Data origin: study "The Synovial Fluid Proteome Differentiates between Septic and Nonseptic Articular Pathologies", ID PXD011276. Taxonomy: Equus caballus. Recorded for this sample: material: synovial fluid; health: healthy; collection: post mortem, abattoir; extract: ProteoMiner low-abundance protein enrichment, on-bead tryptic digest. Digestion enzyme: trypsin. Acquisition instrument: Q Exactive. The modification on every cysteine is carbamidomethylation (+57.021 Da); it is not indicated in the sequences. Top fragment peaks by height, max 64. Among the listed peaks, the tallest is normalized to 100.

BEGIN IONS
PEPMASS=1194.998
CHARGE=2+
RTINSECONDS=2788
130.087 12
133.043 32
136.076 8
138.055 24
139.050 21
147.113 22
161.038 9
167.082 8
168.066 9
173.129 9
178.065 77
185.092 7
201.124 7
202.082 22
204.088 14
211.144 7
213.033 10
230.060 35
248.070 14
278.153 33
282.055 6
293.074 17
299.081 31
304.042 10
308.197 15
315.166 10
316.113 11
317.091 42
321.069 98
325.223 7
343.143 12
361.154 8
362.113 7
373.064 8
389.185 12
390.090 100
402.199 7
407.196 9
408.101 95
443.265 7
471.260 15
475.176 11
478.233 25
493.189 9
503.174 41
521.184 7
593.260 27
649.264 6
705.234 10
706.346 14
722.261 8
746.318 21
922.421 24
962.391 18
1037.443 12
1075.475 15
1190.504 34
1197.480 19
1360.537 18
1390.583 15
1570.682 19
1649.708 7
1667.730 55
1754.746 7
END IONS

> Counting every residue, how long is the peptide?
20 residues in total.

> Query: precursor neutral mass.
Multiplying (m/z − 1.00728) by 2 gives a neutral mass of 2387.981 Da.

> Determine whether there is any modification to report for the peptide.
No, there is none to report.

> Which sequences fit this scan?
CCSINSPPLYCDSEIDAEMK
Certainty: very strong, 99%
Lower-ranked matches: none

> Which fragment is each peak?
390.090 b3-H2O
321.069 b2
408.101 b3
1667.730 y14
503.174 b4-H2O
230.060 internal CS-H2O
278.153 y2
133.043 a1
593.260 y5
478.233 y4
922.421 y8
202.082 internal NS
147.113 y1
746.318 internal PPLYCD
1197.480 y10
1570.682 y13
1360.537 y11
293.074 a2
308.197 internal PPL
471.260 internal PPLY
706.346 y6
248.070 internal CS
343.143 internal CSI-H2O
389.185 y3-H2O
130.087 y1-NH3
1037.443 y9
316.113 internal DAE
315.166 internal SIN
705.234 b6-NH3
407.196 y3
173.129 internal SI-CO
493.189 a4
722.261 b6
167.082 internal SP-H2O
361.154 internal CSI
136.076 immonium Y
1649.708 y14-H2O
201.124 internal SI
211.144 internal PL
402.199 internal SINS
521.184 b4
185.092 internal SP
649.264 internal PLYCD

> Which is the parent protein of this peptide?
Vitamin D-binding protein (GC, F6T0P6), residues 466 to 485.

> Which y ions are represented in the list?
y1, y2, y3, y4, y5, y6, y8, y9, y10, y11, y13 and y14.

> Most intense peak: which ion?
The peak at m/z 390.090 is the ion b3-H2O, which here means the first 3 residues (CCS), charge 1+ after loss of water.

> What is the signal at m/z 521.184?
m/z: 521.184 | Ion: b4 | Description: the first 4 residues (CCSI), charge 1+